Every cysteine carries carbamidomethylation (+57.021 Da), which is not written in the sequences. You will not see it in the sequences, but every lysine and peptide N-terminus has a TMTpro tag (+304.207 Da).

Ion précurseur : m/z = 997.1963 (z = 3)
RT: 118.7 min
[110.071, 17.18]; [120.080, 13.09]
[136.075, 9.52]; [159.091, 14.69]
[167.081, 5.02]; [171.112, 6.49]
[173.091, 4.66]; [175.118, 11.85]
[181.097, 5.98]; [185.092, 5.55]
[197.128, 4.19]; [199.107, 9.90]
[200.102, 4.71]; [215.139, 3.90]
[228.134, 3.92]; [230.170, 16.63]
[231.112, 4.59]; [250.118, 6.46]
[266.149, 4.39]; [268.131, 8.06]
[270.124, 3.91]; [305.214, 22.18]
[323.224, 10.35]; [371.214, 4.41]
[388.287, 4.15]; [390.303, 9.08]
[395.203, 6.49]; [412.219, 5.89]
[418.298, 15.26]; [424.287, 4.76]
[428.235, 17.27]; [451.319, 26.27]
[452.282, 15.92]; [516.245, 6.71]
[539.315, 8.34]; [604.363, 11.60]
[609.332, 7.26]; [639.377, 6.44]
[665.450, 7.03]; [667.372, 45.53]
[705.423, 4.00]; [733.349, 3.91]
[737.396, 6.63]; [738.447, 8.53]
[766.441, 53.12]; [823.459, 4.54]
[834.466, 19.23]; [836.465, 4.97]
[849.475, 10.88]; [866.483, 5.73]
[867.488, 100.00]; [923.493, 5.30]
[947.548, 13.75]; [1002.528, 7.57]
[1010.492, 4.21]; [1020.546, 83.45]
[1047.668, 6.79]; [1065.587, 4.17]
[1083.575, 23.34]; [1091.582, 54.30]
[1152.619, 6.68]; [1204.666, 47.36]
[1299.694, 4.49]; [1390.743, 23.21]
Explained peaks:
m/z 120.080: immonium F
m/z 136.075: immonium Y
m/z 159.091: immonium W
m/z 167.081: int(PS-H2O)
m/z 171.112: int(TP-CO)
m/z 173.091: int(TA)
m/z 175.118: y1
m/z 181.097: int(TP-H2O)
m/z 185.092: int(PS)
m/z 197.128: int(LT-H2O)
m/z 199.107: int(TP)
m/z 200.102: int(AQ)
m/z 215.139: int(LT)
m/z 228.134: int(QV)
m/z 305.214: whole tag
m/z 395.203: y3
m/z 412.219: int(PSVQ)
m/z 424.287: a1
m/z 452.282: b1
m/z 539.315: b2
m/z 609.332: y5
m/z 639.377: a3
m/z 667.372: b3
m/z 737.396: y6
m/z 738.447: a4
m/z 766.441: b4
m/z 836.465: y7
m/z 849.475: b5-H2O
m/z 867.488: b5
m/z 923.493: y8
m/z 1002.528: y9-H2O
m/z 1020.546: y9
m/z 1065.587: b7
m/z 1091.582: y10
m/z 1152.619: b8
m/z 1204.666: y11
m/z 1299.694: b9
m/z 1390.743: y12
Best match: FSQVTPTSFTAQWIAPSVQLTGYR (very high)
Mods: only the fixed ones
Calculated mass: 2988.5670 Da
Precursor error: +0.0 ppm
Share of listed intensity explained: 71%
Bonds covered: 18 of 23
Neutral mass: 2988.567 Da
Residues the ladder does not order: P6-T7, T10-Q12, L20-T21, G22-Y23

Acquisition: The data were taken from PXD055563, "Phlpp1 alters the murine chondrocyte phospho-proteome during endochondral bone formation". Taxonomy: Mus musculus. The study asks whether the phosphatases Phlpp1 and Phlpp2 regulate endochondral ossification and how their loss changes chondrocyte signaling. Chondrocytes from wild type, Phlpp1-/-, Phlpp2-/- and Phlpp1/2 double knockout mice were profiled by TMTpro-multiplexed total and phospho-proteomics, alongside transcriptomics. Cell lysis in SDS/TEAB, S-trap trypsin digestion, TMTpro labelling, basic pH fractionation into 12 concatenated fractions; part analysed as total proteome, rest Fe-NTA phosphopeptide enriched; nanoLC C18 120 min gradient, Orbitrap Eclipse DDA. Sample details: material: chondrocytes; extract: total protein (unenriched); fraction: 08. Enzymatic digestion was performed using trypsin.